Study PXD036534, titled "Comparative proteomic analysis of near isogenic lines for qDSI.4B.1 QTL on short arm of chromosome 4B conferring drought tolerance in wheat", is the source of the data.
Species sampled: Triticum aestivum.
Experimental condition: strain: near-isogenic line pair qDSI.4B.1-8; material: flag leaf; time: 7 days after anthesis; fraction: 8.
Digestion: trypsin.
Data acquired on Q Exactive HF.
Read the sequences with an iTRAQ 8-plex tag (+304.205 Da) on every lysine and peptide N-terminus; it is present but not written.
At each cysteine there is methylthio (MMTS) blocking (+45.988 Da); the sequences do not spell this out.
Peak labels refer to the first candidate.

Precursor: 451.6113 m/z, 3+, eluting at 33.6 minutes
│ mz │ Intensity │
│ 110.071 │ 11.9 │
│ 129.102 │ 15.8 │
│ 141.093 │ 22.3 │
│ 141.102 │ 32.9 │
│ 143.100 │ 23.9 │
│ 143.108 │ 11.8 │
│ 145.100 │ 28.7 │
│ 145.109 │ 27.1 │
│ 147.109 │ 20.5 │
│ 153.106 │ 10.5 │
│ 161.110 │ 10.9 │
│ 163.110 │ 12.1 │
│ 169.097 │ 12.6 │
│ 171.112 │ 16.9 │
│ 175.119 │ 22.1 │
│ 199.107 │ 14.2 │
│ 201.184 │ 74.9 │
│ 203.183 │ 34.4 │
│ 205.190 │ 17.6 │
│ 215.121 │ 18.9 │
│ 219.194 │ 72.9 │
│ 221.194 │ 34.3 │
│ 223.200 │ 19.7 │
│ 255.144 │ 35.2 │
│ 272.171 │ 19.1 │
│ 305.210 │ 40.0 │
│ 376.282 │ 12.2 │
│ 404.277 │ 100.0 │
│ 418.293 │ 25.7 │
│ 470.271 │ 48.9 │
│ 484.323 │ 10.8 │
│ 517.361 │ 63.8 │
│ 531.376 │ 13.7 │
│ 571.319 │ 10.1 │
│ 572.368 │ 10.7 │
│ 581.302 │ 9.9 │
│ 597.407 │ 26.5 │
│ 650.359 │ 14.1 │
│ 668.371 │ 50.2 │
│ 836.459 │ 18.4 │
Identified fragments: y1 +R at 175.119, y2 +P at 272.171, y4 +PT at 470.271, y5 +T at 571.319, y6 +P at 668.371, y8 +PA at 836.459, b1 +V at 404.277, b2 +I at 517.361, y2-17 at 255.144, y6-18 at 650.359, a1 at 376.282, tag ion at 305.210
Putative peptide: VIPAPTPTPR, firm
Modifications: only the fixed ones; Elemental formula: C55[13C]7H105N16[15N]O16; Residues the ladder does not order: P3-A4, P7-T8